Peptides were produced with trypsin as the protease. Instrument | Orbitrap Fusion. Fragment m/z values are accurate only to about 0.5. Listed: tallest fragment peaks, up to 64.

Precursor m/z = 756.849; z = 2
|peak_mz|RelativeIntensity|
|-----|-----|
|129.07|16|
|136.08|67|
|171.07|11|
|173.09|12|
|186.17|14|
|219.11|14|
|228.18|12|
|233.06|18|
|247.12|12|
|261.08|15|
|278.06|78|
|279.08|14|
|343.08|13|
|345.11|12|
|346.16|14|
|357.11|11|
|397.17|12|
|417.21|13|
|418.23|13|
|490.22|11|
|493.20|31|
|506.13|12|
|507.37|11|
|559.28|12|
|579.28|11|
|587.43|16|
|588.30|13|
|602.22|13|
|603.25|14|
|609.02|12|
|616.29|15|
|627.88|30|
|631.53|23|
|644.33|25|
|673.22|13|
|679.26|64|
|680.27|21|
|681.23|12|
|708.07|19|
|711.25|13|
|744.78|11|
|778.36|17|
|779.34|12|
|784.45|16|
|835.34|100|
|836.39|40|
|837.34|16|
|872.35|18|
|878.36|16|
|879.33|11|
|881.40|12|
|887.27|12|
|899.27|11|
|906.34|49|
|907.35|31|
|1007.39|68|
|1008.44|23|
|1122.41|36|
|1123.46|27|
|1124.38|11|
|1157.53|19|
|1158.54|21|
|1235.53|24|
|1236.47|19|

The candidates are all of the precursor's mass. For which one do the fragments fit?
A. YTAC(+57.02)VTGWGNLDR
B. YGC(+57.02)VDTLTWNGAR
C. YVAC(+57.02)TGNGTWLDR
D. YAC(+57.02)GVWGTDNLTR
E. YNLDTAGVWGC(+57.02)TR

Option: E; peptide: YNLDTAGVWGC(+57.02)TR.

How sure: confident, 99%
Labelled peaks:
835.34	y7
278.06	b2
1007.39	y9
679.26	y5
906.34	y8
836.39	y7 M+1
1122.41	y10
907.35	y8 M+1
493.20	y4
1123.46	y10 M+1
1235.53	y11
1008.44	y9 M+1
680.27	y5 M+1
1236.47	y11 M+1
778.36	y6
261.08	b2-NH3
506.13	b4
579.28	a5